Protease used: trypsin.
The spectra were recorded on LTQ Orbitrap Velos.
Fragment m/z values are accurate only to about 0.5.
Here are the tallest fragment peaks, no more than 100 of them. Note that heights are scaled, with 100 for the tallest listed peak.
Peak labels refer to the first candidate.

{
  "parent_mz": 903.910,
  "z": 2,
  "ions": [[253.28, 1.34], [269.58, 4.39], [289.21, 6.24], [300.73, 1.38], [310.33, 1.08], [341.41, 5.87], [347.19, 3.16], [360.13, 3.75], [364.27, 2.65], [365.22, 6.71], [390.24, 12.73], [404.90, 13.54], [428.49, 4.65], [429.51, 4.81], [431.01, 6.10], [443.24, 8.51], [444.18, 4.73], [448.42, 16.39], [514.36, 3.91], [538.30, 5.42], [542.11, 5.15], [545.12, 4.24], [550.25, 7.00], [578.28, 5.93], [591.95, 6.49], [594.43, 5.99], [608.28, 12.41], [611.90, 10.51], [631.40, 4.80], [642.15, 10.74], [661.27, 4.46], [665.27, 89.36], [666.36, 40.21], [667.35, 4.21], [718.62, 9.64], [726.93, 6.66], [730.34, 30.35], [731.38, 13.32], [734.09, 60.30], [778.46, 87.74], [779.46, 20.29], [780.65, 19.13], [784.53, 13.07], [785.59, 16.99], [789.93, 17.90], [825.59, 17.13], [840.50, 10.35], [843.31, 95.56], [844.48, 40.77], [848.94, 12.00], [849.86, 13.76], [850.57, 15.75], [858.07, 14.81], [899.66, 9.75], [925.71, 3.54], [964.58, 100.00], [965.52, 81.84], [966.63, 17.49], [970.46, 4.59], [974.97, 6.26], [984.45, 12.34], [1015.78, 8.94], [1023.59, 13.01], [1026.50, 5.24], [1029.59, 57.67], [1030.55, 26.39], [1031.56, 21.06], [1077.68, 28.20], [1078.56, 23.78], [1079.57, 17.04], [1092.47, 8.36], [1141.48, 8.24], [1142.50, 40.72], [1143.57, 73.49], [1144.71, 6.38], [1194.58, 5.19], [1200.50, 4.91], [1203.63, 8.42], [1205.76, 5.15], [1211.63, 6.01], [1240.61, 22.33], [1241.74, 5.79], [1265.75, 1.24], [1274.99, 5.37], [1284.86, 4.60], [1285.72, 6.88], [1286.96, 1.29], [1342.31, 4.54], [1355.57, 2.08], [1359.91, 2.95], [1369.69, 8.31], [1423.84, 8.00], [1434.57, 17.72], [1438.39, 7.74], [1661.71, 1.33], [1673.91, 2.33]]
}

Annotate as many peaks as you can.
964.58 y8, 843.31 b7, 665.27 y6, 778.46 y7, 734.09 y12++, 1029.59 b8, 844.48 b7 M+1, 1142.50 b9, 666.36 y6 M+1, 730.34 b6, 1077.68 y9, 1030.55 b8 M+1, 1078.56 y9 M+1, 1240.61 y10, 779.46 y7 M+1, 825.59 b7-H2O, 448.42 y4, 731.38 b6 M+1, 784.53 y13++, 608.28 y5, 611.90 y10-H2O++, 1369.69 y11, 550.25 b5-NH3, 341.41 b3, 1241.74 y10 M+1

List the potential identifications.
- (pyro)-QQTPEYLWIGC(cam)SDAR [0.99]

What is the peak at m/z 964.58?
The ion observed at m/z 964.58 is y8. It represents the last 8 residues (WIGCSDAR), charge 1+.